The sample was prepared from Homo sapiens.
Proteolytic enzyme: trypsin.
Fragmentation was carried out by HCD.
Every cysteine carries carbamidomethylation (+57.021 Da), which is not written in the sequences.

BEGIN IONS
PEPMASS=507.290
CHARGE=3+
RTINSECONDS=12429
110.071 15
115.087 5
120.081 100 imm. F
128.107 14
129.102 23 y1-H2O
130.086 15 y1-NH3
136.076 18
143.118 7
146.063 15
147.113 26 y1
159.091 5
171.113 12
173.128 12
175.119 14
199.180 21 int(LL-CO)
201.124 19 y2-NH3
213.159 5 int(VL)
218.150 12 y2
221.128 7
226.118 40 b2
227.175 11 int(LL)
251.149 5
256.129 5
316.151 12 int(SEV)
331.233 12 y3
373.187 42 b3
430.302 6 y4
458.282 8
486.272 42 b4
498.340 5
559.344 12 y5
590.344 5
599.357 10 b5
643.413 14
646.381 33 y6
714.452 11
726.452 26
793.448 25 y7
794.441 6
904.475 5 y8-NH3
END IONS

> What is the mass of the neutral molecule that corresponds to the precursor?
The value is 1518.848 Da, the product of (m/z − 1.00728) and 3.

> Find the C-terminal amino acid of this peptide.
K, lysine.

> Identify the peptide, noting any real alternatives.
PQFLLQFSEVLAK
P(correct): 99%

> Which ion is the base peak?
m/z 120.081 is assigned as imm. F, that is, the immonium ion of phenylalanine.

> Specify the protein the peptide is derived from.
Proline dehydrogenase 1, mitochondrial (PRODH, O43272), residues 241 to 253.

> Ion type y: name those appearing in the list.
y1, y2, y3, y4, y5, y6 and y7.

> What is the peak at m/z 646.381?
The signal at m/z 646.381 is annotated y6: the last 6 residues (SEVLAK), charge 1+.